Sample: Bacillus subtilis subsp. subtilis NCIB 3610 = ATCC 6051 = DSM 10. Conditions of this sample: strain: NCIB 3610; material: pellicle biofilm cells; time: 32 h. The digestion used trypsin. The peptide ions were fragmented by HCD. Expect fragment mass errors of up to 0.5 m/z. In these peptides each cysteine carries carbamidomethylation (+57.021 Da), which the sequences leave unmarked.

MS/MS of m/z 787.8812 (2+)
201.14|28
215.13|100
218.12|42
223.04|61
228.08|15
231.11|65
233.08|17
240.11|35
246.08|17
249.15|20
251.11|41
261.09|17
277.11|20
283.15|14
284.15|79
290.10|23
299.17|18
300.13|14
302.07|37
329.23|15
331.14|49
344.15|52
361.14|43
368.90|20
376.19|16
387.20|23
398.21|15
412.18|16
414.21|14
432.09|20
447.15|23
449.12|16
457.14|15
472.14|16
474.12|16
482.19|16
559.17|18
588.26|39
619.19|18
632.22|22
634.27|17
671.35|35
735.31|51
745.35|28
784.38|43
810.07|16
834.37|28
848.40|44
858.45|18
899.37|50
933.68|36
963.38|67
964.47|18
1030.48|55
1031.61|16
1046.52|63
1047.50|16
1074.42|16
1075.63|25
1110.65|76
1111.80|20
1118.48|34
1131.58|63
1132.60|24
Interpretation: TLSYFDIM(ox)NLADR
Probability correct: 0.99
Monoisotopic mass: 1573.7446 Da | Share of listed intensity explained: 33% | Protein match: Cephalosporin-C deacetylase (cah, P94388) | Residues: 244-256 | Protein's organism: Bacillus subtilis | Neutral mass: 1573.748 Da
Marked peaks:
215.13,b2
284.15,b3-H2O
290.10,y2
302.07,b3
361.14,y3
447.15,b4-H2O
474.12,y4
482.19,y8++
588.26,y5
735.31,y6
848.40,y7
963.38,y8
964.47,y8 isotope
1110.65,y9
1111.80,y9 isotope